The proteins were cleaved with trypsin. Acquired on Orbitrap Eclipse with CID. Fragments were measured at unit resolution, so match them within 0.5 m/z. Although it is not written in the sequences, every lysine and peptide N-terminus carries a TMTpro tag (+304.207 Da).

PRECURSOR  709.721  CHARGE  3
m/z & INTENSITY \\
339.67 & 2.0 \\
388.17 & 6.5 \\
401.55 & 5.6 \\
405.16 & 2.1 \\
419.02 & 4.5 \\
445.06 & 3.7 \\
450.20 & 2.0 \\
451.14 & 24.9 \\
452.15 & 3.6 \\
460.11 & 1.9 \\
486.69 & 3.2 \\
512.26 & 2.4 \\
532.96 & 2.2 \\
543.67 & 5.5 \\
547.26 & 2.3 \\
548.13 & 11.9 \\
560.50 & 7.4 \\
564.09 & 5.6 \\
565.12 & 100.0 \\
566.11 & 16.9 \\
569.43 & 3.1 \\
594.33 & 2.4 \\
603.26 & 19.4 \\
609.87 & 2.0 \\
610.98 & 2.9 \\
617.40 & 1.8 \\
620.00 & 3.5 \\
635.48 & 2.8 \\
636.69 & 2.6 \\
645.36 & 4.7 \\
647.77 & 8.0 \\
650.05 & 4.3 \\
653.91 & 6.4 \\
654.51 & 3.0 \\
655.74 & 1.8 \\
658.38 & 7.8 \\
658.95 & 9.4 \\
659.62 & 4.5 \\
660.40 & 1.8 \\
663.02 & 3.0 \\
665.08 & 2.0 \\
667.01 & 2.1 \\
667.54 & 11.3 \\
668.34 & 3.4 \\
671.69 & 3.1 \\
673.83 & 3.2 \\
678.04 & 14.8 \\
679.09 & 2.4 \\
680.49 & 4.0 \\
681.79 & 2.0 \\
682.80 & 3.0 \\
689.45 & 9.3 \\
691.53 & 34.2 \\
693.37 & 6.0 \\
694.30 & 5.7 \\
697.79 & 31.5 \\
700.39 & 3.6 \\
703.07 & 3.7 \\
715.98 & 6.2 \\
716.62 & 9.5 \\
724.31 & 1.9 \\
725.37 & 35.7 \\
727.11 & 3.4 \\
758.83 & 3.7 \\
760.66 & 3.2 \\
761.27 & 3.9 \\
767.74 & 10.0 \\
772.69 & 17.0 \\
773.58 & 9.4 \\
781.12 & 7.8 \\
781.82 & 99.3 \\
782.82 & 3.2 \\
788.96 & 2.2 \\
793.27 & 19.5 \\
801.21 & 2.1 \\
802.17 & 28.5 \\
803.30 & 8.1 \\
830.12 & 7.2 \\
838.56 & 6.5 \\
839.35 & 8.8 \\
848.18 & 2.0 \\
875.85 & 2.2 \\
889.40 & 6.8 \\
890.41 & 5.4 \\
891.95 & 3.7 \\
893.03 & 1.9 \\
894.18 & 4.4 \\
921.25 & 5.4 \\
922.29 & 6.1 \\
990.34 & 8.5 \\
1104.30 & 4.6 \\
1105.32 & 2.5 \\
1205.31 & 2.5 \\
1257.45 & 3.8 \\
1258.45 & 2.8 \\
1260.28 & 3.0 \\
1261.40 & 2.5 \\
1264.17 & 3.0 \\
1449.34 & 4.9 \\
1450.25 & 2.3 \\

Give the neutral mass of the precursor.
With 1.00728 as the proton mass, (m/z − 1.00728) × 3 = 2126.141 Da.

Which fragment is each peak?
b1 = 419.02, y1 = 451.14, y1 M+1 = 452.15, y2-17 = 548.13, y2 = 565.12, y2 M+1 = 566.11, b9^2+ = 603.26, b10^2+ = 667.54, b11-18^2+ or b11-17^2+ = 716.62, b11^2+ = 725.37, b12-18^2+ = 772.69, b12^2+ = 781.82, y4 = 793.27, b5 = 802.17, b5 M+1 = 803.30, b13^2+ = 839.35, b6 = 889.40, y5 = 922.29, b7 = 990.34, b8 = 1104.30, b8 M+1 = 1105.32

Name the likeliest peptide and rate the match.
NIGNVSTNTEDINK
How sure: 99%

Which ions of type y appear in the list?
y1, y2, y4 and y5.

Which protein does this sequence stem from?
Gp18.2 (18.2, B6V2T1), residues 305 to 318.

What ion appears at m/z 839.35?
Ion: b13^2+. m/z: 839.35. Corresponds to the first 13 residues (NIGNVSTNTEDIN), charge 2+.